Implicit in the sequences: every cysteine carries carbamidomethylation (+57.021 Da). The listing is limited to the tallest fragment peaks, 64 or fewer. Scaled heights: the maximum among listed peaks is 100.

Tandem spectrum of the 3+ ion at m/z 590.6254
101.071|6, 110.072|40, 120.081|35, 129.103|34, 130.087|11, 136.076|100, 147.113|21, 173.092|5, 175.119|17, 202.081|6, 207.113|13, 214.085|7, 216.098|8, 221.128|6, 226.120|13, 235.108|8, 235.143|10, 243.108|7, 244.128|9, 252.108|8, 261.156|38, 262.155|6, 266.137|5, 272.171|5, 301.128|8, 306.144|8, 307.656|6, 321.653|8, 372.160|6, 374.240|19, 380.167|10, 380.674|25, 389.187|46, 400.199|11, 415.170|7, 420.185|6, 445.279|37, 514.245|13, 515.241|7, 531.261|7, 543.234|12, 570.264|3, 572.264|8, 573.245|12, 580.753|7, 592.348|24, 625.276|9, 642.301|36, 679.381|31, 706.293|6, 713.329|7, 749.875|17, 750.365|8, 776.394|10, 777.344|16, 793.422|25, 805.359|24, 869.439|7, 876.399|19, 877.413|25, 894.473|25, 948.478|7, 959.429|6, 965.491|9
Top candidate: VYHNQYATNSFALNK (confidence 99%)
Mods: none
Elemental formula: C80H116N22O24
Error: +0.6 ppm
Cleavages seen: 12 of 14
From protein: Bromodomain PHD finger transcription factor (BPTF, A0A8V1AHH6)
Location: 698-712
Taxon: Gallus gallus
Neutral mass: 1768.854 Da
Peak identities:
- y1, 147.113
- y2, 261.156
- y3, 374.240
- y4, 445.279
- y5, 592.348
- y6, 679.381
- y7, 793.422
- y8, 894.473
- y9, 965.491
- b3, 400.199
- b4, 514.245
- b5, 642.301
- b5^2, 321.653
- b6, 805.359
- b7, 876.399
- y1-H2O, 129.103
- y1-NH3, 130.087
- y2-NH3, 244.128
- y7-NH3, 776.394
- y9-NH3, 948.478
- b5-NH3, 625.276
- b8-H2O, 959.429
- b10-H2O^2, 580.753
- a2, 235.143
- internal-AT, 173.092
- internal-NS, 202.081
- internal-YA-CO, 207.113
- internal-TN, 216.098
- internal-YA, 235.108
- internal-NQ, 243.108
- internal-HN, 252.108
- internal-YH, 301.128
- internal-SFA, 306.144
- internal-HNQ, 380.167
- internal-YHNQ, 543.234
- imm(Q), 101.071
- imm(H), 110.072
- imm(F), 120.081
- imm(Y), 136.076

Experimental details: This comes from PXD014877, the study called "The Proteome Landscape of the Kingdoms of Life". Sample conditions: organism: Gallus gallus; fraction: high-pH fraction 7. The proteins had been digested by trypsin. Tandem mass spectra were obtained on Q Exactive by means of HCD fragmentation.